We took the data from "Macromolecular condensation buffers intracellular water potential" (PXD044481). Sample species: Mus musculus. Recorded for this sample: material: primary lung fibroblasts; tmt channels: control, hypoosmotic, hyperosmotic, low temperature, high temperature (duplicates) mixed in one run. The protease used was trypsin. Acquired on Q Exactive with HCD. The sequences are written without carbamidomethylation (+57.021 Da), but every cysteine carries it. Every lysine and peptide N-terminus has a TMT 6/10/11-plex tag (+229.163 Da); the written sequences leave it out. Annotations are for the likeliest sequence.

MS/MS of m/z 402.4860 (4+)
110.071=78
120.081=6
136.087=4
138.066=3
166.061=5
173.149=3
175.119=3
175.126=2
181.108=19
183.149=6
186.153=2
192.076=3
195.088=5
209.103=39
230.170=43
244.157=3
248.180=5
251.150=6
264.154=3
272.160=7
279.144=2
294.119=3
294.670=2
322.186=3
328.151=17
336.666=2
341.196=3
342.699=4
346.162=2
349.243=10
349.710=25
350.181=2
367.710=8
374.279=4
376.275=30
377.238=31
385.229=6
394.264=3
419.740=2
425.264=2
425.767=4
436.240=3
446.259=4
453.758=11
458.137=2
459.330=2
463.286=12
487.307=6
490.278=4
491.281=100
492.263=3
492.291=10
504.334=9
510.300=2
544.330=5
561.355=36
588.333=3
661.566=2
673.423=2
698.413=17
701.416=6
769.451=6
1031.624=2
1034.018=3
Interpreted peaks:
ion	m/z
y1 +K	376.28
y2 +Q	504.33
y3 +G	561.36
y4 +H	698.41
y4 2+	349.71
y5 +A	769.45
y5 2+	385.23
y6 2+ +H	453.76
y7 2+ +L	510.30
b1 +F	377.24
b2 +N	491.28
b3 +P	588.33
b4 +L	701.42
b5 2+ +H	419.74
y2-NH3	487.31
y2-NH3 2+	244.16
y3-NH3	544.33
y4-NH3 2+	341.20
b6-H2O 2+	446.26
a1	349.24
a2	463.29
a4	673.42
int HA-CO	181.11
int HG	195.09
int HA	209.10
int LH	251.15
int LHA	322.19
int HAH	346.16
immonium H	110.07
immonium F	120.08
tag ion	230.17
Peptide candidates:
1) FNPLHAHGQK (prob. 0.99)
Chemical formula: C68[13C]8H117N19[15N]2O17; Backbone bonds with an ion: 9 of 9; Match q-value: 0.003; From protein: CCN family member 1 (Ccn1, P18406); Residues: 217-226; Measured neutral mass: 1605.915 Da; Peptide ends: one end was not made by the enzyme